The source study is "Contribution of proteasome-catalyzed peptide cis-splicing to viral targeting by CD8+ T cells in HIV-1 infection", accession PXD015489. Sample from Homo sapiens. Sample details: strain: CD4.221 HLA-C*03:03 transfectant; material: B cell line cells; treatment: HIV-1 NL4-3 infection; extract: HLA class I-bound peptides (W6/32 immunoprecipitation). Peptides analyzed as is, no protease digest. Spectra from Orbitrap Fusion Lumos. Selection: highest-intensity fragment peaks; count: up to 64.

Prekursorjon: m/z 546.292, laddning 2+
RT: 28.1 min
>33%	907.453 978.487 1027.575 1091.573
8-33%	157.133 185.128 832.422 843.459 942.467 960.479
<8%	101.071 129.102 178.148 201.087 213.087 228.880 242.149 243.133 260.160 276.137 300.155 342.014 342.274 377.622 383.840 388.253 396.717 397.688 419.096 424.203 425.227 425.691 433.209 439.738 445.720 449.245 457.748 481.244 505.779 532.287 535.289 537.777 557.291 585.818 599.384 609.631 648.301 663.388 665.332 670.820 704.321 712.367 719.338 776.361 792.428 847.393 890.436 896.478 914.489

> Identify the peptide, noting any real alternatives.
LADEKM[Oxidation]KQL
Est. probability: 99%

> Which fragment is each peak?
1091.57 (precursor), 978.49 (y8), 907.45 (y7), 960.48 (b8), 157.13 (a2), 843.46 (y7-64), 832.42 (b7), 185.13 (b2), 942.47 (b8-18), 300.16 (b3), 663.39 (y5), 243.13 (y2-17), 914.49 (y8-64), 242.15 (y2-18), 896.48 (b8-64), 260.16 (y2), 792.43 (y6), 537.78 (precursor-17^2), 396.72 (y6^2), 557.29 (b5), 276.14 (KM[Oxidation] internal), 599.38 (y5-64), 445.72 (y7-17^2), 532.29 (KM[Oxidation]KQ internal), 704.32 (b6), 535.29 (y4), 388.25 (y3), 101.07 (Imm-Q)

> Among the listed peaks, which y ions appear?
y2, y3, y4, y5, y6, y7 and y8.